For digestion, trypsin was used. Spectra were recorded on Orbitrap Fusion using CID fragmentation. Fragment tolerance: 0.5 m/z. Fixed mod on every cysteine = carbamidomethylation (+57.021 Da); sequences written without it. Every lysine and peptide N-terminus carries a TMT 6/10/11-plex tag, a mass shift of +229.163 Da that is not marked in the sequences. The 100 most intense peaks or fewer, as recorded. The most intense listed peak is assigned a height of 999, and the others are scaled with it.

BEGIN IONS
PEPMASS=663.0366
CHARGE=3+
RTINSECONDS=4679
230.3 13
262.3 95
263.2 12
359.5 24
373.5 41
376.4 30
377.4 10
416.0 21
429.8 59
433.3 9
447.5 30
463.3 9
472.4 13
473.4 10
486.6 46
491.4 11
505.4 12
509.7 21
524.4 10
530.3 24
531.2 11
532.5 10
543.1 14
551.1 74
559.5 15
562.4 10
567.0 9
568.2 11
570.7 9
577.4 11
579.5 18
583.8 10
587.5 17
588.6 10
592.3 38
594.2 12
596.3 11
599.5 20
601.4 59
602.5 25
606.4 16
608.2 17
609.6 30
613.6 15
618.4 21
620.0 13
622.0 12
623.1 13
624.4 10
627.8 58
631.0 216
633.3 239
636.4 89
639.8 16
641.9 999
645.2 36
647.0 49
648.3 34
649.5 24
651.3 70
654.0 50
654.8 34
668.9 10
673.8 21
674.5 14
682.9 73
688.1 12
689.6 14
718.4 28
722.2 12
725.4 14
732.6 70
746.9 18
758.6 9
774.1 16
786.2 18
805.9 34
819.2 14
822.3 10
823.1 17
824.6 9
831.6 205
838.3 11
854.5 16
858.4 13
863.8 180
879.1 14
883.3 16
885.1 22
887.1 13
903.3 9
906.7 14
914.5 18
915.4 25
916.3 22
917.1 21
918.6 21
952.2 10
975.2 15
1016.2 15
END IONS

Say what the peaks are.
262.3 = y2 +SR, 429.8 = b4^2+, 551.1 = b6^2+ +IE, 601.4 = b7^2+ +T, 682.9 = b8^2+ +Y, 732.6 = b9^2+ +V, 805.9 = b10^2+ +M[Oxidation], 863.8 = b11^2+ +D

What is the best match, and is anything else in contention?
KSAIIETYVM[Oxidation]DSR (very strong, 99%)

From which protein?
GRIP1-associated protein 1 (GRIPAP1, Q4V328), residues 746 to 758.

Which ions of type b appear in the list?
b4, b6, b7, b8, b9, b10 and b11.

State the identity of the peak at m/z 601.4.
The peak at m/z 601.4 is assigned to b7^2+, which represents the first 7 residues (KSAIIET), charge 2+.

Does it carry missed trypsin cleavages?
1 altogether: after K1.